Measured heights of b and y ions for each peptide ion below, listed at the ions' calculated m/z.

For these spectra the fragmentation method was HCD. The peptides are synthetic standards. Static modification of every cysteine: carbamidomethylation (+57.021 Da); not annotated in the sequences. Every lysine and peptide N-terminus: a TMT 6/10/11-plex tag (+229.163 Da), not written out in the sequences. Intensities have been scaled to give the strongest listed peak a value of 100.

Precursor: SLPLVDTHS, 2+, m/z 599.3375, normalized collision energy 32
m/z 854.518 intensidad 100 [b6]
m/z 955.566 intensidad 71 [b7]
m/z 243.109 intensidad 53 [y2]
m/z 430.286 intensidad 52 [b2]
m/z 640.423 intensidad 51 [b4]
m/z 344.156 intensidad 35 [y3]
m/z 739.492 intensidad 28 [b5]
m/z 546.816 intensidad 25 [b8^2]
m/z 459.183 intensidad 12 [y4]
m/z 317.202 intensidad 10 [b1]
m/z 768.389 intensidad 7 [y7]
m/z 558.252 intensidad 5 [y5]
m/z 527.339 intensidad 4 [b3]
m/z 881.473 intensidad 1 [y8]

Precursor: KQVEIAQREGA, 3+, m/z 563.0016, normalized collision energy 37
m/z 472.302 intensidad 100 [b4^2]
m/z 564.363 intensidad 72 [b6^2]
m/z 358.247 intensidad 58 [b2^2]
m/z 528.845 intensidad 55 [b5^2]
m/z 407.781 intensidad 33 [b3^2]
m/z 294.218 intensidad 28 [b1^2]
m/z 744.400 intensidad 25 [y7]
m/z 628.392 intensidad 24 [b7^2]
m/z 631.316 intensidad 21 [y6]
m/z 873.442 intensidad 21 [y8]
m/z 147.076 intensidad 17 [y2]
m/z 560.279 intensidad 11 [y5]
m/z 1100.569 intensidad 11 [y10]
m/z 972.511 intensidad 8 [y9]
m/z 432.220 intensidad 6 [y4]
m/z 587.428 intensidad 6 [b1]
m/z 943.598 intensidad 3 [b4]
m/z 276.119 intensidad 2 [y3]
m/z 715.487 intensidad 2 [b2]
m/z 1127.719 intensidad 2 [b6]

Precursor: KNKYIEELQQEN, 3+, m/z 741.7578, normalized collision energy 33
m/z 796.984 intensidad 100 [b7^2]
m/z 853.526 intensidad 75 [b8^2]
m/z 917.556 intensidad 69 [b9^2]
m/z 732.463 intensidad 42 [b6^2]
m/z 133.061 intensidad 34 [y1]
m/z 667.942 intensidad 21 [b5^2]
m/z 981.585 intensidad 20 [b10^2]
m/z 611.400 intensidad 17 [b4^2]
m/z 587.428 intensidad 13 [b1]
m/z 390.162 intensidad 7 [y3]
m/z 1046.106 intensidad 6 [b11^2]
m/z 262.103 intensidad 4 [y2]
m/z 294.218 intensidad 4 [b1^2]